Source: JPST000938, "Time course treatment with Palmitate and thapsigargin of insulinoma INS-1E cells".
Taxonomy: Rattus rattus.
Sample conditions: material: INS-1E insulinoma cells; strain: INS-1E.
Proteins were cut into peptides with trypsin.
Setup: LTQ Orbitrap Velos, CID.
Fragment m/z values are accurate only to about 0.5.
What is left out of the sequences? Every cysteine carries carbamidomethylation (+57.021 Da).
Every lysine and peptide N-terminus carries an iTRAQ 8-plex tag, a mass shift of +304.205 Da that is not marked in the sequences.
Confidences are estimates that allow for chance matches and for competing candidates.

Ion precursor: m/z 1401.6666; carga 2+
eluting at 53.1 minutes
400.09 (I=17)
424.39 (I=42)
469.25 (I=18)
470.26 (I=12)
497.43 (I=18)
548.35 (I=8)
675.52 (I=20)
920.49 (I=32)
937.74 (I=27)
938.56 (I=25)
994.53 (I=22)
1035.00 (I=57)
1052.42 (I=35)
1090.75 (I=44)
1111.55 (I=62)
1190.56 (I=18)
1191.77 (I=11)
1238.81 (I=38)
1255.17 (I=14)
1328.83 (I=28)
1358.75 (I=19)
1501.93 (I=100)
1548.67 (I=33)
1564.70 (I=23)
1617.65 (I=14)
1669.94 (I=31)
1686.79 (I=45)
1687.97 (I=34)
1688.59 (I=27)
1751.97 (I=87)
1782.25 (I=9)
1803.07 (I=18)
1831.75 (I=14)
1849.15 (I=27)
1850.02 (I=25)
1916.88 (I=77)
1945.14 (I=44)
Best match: FQLEDDGEFYM(ox)IGSEVGNYLR
Estimated probability: 0.90
Elemental formula: C118[13C]7H184N29[15N]O41S; Theoretical neutral mass: 2801.3161 Da; Mass error: +0.9 ppm; Intensity explained: 24%; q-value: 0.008
Identified fragments:
mz,ion
424.39,a1
1238.81,b8
1052.42,b6
1548.67,b10
920.49,b5-17 or y8-17
937.74,y8 or b5
1564.70,y13
994.53,y9
675.52,b3-18
548.35,y4-17